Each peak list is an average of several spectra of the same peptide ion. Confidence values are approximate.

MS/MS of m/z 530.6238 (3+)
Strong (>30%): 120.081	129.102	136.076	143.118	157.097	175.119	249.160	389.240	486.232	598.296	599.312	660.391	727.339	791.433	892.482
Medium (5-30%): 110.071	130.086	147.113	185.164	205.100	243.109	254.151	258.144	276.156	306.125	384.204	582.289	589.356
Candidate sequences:
- DKNQLVTMASIIEK [very strong, 99%]
Monoisotopic mass: 1588.8494 Da; Explained intensity: 44%; Source protein: Endolytic murein transglycosylase (mltG, P28306); Position in protein: 204-217
Matched peaks: 129.102 is y1-H2O; 130.086 is y1-NH3; 147.113 is y1; 258.144 is y2-H2O; 276.156 is y2; 389.240 is y3; 486.232 is b4; 582.289 is b5-NH3; 589.356 is y5; 599.312 is b5; 660.391 is y6; 791.433 is y7; 892.482 is y8

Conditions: Sample source (organism): Escherichia coli. Fragmentation technique: HCD.